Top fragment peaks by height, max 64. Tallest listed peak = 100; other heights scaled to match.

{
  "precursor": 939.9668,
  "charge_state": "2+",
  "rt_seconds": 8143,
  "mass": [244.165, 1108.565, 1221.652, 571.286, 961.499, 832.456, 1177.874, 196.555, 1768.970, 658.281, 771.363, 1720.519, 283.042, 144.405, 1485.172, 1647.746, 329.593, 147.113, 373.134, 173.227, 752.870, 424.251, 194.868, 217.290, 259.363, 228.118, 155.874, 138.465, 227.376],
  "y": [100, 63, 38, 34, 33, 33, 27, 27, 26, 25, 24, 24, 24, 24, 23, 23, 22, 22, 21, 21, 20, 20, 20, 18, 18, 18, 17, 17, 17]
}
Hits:
* VAGDEWLFEGPGTYIPK: 0.90
Formula: C89H127N19O26
Monoisotopic mass: 1877.9200 Da
Share of listed intensity explained: 45%
Bonds covered: 6 of 16
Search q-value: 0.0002
Source protein: Major vault protein (MVP, A0A671WGR6)
Precursor neutral mass: 1877.919 Da
Stretches of unproven order: V1-W6, G10-I15
Peak assignments:
* 147.113 = y1
* 244.165 = y2
* 832.456 = y8
* 961.499 = y9
* 1108.565 = y10
* 1221.652 = y11
* 658.281 = b6
* 771.363 = b7
* 373.134 = int AGDE

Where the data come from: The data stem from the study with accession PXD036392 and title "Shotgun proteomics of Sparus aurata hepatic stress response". Species sampled: Sparus aurata. Conditions of this sample: material: liver; trial: hypoxia; time: 48 h. Protein digestion was performed with trypsin. Run on Q Exactive.